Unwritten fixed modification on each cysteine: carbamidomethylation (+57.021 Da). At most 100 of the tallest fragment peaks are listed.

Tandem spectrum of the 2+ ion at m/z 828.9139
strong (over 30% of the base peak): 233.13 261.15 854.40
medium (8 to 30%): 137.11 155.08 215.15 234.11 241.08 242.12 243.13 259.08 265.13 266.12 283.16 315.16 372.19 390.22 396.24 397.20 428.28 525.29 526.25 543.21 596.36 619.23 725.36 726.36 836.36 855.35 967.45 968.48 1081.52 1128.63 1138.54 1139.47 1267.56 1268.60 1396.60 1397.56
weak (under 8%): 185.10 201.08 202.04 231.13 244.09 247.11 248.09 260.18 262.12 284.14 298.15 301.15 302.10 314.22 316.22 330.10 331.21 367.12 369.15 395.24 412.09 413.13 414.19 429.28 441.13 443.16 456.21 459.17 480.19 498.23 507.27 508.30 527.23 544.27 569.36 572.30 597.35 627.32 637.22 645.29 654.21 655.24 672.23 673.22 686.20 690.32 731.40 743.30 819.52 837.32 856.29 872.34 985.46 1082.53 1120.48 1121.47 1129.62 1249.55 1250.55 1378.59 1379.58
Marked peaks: 155.08: y1 +K[+8.0142] | 283.16: y2 +Q | 396.24: y3 +I | 525.29: y4 +E | 596.36: y5 +A | 725.36: y6 +E | 854.40: y7 +E | 967.45: y8 +L | 1081.52: y9 +N | 1138.54: y10 +G | 1267.56: y11 +E | 1396.60: y12 +E | 261.15: b2 +FL | 390.22: b3 +E | 690.32: b6 +EGN | 137.11: y1-H2O | 265.13: y2-H2O | 266.12: y2-NH3 | 507.27: y4-H2O | 836.36: y7-H2O | 1120.48: y10-H2O | 1121.47: y10-NH3 | 1249.55: y11-H2O | 1378.59: y12-H2O | 1379.58: y12-NH3 | 243.13: b2-H2O | 372.19: b3-H2O | 672.23: b6-H2O | 233.13: a2 | 397.20: y3 13C | 526.25: y4 13C | 597.35: y5 13C | 726.36: y6 13C | 855.35: y7 13C | 968.48: y8 13C | 1082.53: y9 13C | 1139.47: y10 13C | 1268.60: y11 13C | 1397.56: y12 13C
Call: FLEEGNLEEAEIQK[+8.0142] - 99%
Modifications: a heavy SILAC label on K14 | Monoisotopic mass: 1655.8134 Da | Error: -0.1 ppm | Protein's organism: Homo sapiens | Neutral mass: 1655.813 Da | Residues whose order the peaks leave open: F1-L2

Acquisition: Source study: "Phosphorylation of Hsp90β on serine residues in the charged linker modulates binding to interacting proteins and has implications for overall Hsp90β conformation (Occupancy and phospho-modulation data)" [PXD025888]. Sample origin: Homo sapiens. These spectra were measured on Orbitrap Fusion. Fragment tolerance: 0.5 m/z.